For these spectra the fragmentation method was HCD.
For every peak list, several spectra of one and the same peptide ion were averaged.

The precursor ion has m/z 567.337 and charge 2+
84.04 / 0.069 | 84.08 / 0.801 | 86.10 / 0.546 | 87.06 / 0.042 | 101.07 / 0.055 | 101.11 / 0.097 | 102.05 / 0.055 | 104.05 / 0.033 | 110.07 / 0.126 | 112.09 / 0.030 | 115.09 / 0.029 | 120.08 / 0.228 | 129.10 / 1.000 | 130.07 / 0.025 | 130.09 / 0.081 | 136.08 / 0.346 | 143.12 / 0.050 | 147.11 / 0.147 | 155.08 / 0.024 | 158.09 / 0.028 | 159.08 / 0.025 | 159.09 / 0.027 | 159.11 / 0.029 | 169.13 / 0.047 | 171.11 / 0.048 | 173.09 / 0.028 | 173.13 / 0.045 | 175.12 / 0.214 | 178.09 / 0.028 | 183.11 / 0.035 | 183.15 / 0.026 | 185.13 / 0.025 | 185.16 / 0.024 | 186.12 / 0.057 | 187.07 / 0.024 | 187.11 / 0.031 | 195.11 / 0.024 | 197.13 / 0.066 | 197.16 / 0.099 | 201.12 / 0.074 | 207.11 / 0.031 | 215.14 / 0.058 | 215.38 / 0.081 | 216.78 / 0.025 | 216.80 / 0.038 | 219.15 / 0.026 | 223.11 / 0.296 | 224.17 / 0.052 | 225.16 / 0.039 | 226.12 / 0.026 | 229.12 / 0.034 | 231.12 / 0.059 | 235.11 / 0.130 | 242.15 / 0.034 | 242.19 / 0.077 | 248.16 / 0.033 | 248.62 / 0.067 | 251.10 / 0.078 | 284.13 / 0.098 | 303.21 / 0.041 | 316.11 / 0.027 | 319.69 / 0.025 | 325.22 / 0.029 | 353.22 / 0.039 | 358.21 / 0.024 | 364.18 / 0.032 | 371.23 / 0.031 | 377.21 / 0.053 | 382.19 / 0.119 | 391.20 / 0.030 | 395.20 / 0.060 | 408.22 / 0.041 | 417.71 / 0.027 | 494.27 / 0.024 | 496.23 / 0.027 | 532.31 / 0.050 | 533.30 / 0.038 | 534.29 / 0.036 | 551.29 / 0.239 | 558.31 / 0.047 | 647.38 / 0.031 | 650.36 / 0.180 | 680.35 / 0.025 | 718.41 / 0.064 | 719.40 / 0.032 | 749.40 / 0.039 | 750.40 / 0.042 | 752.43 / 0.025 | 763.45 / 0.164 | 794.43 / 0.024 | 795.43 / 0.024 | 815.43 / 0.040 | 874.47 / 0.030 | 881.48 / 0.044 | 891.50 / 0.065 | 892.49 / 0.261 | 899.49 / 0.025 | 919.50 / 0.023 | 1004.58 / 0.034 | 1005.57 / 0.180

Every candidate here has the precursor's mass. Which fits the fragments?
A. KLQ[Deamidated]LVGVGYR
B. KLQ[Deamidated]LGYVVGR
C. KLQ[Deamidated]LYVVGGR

Candidate A.

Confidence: 99%
Fragment ions:
y1: 175.12
y3: 395.20
y4: 494.27
y5: 551.29
y6: 650.36
y7: 763.45
y8: 892.49
y9: 1005.57
b2: 242.19
b3: 371.23
y1-NH3: 158.09
b2-H2O: 224.17
b2-NH3: 225.16
b3-H2O: 353.22
a1: 101.11
imm. K-NH3: 84.08
imm. L/I: 86.10
imm. R-NH3: 112.09
imm. Y: 136.08